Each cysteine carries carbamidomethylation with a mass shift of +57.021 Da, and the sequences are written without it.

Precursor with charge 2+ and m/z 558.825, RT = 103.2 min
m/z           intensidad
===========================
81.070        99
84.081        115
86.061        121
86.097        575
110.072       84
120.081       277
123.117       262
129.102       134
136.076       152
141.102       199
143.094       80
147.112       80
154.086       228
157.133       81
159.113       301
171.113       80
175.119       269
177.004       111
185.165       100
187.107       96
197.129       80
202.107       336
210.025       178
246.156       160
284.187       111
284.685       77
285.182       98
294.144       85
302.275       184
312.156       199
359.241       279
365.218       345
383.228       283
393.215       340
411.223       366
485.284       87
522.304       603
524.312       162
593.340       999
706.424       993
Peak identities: 175.119 -> y1 | 246.156 -> y2 | 359.241 -> y3 | 522.304 -> y4 | 593.340 -> y5 | 706.424 -> y6 | 312.156 -> b3 | 411.223 -> b4 | 524.312 -> b5 | 294.144 -> b3-H2O | 393.215 -> b4-H2O | 197.129 -> a2 | 383.228 -> a4 | 159.113 -> int. SV-CO | 187.107 -> int. SV | 86.097 -> immonium L/I | 136.076 -> immonium Y
Best hit: [Gln->pyro-Glu]-QLSVLAYIAR (99%)
Molecular formula: C52H85N13O14 | Calculated mass: 1115.6339 Da | Share of listed intensity explained: 63% | Bond coverage: 7 of 9 | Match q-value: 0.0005 | Species: Ectocarpus siliculosus | Measured neutral mass: 1115.635 Da | Stretches of unproven order: Q1-S3

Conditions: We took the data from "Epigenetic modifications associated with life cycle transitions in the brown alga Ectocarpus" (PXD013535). Sample species: Ectocarpus siliculosus. Sample details: strain: Ec32; material: histones from isolated nuclei; extract: acid-extracted histones, SDS-PAGE gel band, protease digest. Protease used: trypsin. The mass spectrometer used was Q Exactive HF-X, with HCD as the fragmentation method.